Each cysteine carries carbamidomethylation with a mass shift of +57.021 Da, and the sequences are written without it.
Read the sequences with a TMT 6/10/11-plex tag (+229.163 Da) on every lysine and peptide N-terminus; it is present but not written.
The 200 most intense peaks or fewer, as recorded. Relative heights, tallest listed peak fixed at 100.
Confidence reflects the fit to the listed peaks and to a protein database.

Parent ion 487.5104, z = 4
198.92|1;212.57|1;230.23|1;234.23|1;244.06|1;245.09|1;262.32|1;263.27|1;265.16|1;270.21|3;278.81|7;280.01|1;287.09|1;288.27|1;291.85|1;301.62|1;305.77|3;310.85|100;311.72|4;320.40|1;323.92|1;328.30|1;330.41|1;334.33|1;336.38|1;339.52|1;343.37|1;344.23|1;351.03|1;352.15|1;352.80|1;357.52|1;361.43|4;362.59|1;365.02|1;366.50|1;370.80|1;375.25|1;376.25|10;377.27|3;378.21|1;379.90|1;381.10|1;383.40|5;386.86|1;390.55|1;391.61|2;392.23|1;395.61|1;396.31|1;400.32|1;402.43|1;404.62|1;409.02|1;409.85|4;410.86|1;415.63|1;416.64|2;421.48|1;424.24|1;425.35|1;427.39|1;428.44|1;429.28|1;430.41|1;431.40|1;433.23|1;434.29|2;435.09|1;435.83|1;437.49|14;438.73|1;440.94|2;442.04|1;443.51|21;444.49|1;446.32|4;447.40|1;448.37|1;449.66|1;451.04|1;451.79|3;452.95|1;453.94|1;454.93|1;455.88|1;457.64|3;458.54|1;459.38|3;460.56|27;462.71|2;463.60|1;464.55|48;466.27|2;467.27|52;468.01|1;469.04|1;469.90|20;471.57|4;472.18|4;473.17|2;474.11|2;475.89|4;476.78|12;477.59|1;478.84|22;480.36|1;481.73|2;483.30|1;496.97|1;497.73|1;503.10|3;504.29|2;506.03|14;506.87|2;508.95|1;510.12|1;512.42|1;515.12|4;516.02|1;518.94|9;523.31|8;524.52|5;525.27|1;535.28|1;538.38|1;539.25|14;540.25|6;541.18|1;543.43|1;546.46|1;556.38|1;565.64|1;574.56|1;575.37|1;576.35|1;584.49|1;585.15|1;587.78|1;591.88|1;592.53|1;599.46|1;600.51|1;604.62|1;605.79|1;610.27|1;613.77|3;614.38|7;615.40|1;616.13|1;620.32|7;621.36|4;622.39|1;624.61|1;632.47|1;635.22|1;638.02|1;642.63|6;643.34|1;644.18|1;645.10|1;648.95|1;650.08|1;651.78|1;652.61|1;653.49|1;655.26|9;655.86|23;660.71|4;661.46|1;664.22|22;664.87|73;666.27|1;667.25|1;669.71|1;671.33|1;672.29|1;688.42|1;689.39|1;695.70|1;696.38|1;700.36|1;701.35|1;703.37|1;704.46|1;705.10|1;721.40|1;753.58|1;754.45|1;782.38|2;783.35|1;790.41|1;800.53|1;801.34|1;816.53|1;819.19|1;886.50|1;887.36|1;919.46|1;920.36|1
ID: GHDAGDHPPITPM[Oxidation]K [0.99]
Molecular formula: C79[13C]8H137N21[15N]2O25S | Error: +2.0 ppm | Backbone bonds with an ion: 8 of 13 | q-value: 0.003 | From protein: DNA topoisomerase 3-beta-1 (TOP3B, O95985) | Protein positions: 381-394 | Species: Homo sapiens | Observed mass: 1946.012 Da | Residues whose order the peaks leave open: G1-D3, G5-H7, P9-I10
Peaks accounted for: 376.25 y1 | 523.31 y2 | 620.32 y3 | 310.85 y3^2 | 466.27 y6^2 | 539.25 b3 | 270.21 b3^2 | 305.77 b4^2 | 460.56 b7^2 | 613.77 b10^2 | 664.22 b11^2 | 443.51 b11^3 | 655.26 b11-H2O^2 | 437.49 b11-H2O^3 | 377.27 y1 isotope | 540.25 b3 isotope | 621.36 y3 isotope

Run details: The specimen is from Homo sapiens. Conditions of this sample: run type: fraction series; strain: Jurkat; material: cells; health: T-cell acute lymphoblastic leukemia cell line; time: 4 hours; tmt channels: vehicle (DMSO) x3, ALV1 1 µM, ALV2 1 µM; fraction: 2. Digestion of the proteins employed trypsin. Note that the data were acquired on Orbitrap Fusion Lumos with CID fragmentation. Expect fragment mass errors of up to 0.5 m/z.